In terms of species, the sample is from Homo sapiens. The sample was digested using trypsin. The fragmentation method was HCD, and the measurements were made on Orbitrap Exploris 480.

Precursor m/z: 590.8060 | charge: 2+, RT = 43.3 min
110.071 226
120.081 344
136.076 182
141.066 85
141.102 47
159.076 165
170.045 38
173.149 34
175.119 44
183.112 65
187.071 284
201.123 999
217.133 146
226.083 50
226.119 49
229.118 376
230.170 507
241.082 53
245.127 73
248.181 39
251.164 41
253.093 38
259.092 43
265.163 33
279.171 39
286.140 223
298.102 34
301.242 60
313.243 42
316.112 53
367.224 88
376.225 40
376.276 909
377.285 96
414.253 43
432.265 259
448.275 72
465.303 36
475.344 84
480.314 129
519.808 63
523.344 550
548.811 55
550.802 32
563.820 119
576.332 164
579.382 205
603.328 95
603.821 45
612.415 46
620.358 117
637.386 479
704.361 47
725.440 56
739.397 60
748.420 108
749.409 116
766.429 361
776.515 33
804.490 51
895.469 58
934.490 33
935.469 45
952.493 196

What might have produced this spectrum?
DLGEENFK[TMT6plex]
Certainty: 0.99

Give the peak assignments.
120.081 is F immonium, 159.076 is internal GE-CO, 187.071 is internal GE, 201.123 is a2, 229.118 is b2, 230.170 is whole tag, 241.082 is internal EE-H2O, 259.092 is internal EE, 286.140 is b3, 298.102 is internal GEE-H2O, 316.112 is internal GEE, 376.276 is y1, 523.344 is y2, 620.358 is y3-NH3, 637.386 is y3, 748.420 is y4-H2O, 749.409 is y4-NH3, 766.429 is y4, 895.469 is y5, 934.490 is y6-H2O, 935.469 is y6-NH3, 952.493 is y6

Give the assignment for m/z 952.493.
m/z 952.493: y6, the last 6 residues (GEENFK), charge 1+.

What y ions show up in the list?
y1, y2, y3, y4, y5 and y6.

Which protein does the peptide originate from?
Albumin (ALB, P02768), residues 37 to 44.